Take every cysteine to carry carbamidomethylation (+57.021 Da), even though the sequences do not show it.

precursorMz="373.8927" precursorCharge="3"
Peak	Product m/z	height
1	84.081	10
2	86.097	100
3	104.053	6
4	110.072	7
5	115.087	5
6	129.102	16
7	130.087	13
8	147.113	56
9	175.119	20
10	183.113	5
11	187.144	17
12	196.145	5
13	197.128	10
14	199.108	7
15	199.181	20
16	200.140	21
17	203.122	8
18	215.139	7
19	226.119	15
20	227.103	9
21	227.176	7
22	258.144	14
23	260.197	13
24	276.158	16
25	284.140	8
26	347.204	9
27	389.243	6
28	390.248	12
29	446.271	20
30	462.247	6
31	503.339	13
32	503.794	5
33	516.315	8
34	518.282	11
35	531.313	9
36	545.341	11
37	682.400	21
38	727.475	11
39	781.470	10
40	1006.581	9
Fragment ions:
175.119 → y1 +R
347.204 → y3 +TA
446.271 → y4 +V
545.341 → y5 +V
682.400 → y6 +H
781.470 → y7 +V
1006.581 → y9 +PQ
503.794 → y9++
462.247 → int. PQVH
86.097 → imm(L/I)
110.072 → imm(H)
Candidate: LPQVHVVTAR
How sure: 99%
Other contenders: nothing close
PTMs: none; Elemental formula: C50H86N16O13; Calculated mass: 1118.6560 Da; Mass error: +0.2 ppm; Matched intensity: 38%; From protein: Ribosomal RNA small subunit methyltransferase G (rsmG, A0ABY3Z230); Protein's organism: Streptomyces rimosus; Observed mass: 1118.656 Da

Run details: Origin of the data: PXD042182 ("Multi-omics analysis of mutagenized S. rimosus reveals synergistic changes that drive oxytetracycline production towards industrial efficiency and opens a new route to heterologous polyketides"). Organism: Streptomyces rimosus subsp. rimosus. Sample conditions: material: cells. For digestion, trypsin was used. Instrument of acquisition: Q Exactive HF. The peak lists were processed by MaxQuant, which moves fragments of known charge to their 1+ m/z.